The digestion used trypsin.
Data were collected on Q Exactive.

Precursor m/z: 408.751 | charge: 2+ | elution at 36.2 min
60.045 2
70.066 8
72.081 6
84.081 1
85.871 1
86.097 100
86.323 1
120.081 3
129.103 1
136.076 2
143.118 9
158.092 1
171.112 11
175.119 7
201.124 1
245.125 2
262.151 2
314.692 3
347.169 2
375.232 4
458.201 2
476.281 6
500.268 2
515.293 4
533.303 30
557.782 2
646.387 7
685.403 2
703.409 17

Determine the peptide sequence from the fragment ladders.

Precursor neutral mass is 815.487 Da (m/z 408.751, charge state 2+).

Start at 19.018 (water plus a proton) and follow the y series from the C-terminus:
y1 175.119: +156.101 = R
y2 262.151: +87.032 = S
y3 375.232: +113.081 = L/I
y4 476.281: +101.049 = T
y5 533.303: +57.022 = G
y6 646.387: +113.084 = L/I
y7 703.409: +57.022 = G
Mass difference, last y ion to MH+: 113.09 = L/I

Calculated mass 815.487 Da; matched peptide LGLGTLSR. These steps cannot tell L from I.

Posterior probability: 99%
Assigned peaks: 175.12 (y1 +R); 262.15 (y2 +S); 375.23 (y3 +L); 476.28 (y4 +T); 533.30 (y5 +G); 646.39 (y6 +L); 703.41 (y7 +G); 171.11 (b2 +LG); 158.09 (y1-NH3); 245.13 (y2-NH3); 515.29 (y5-H2O); 314.69 (y6-H2O++); 685.40 (y7-H2O); 143.12 (a2); 201.12 (int. LS); 60.05 (imm. S); 86.10 (imm. L/I)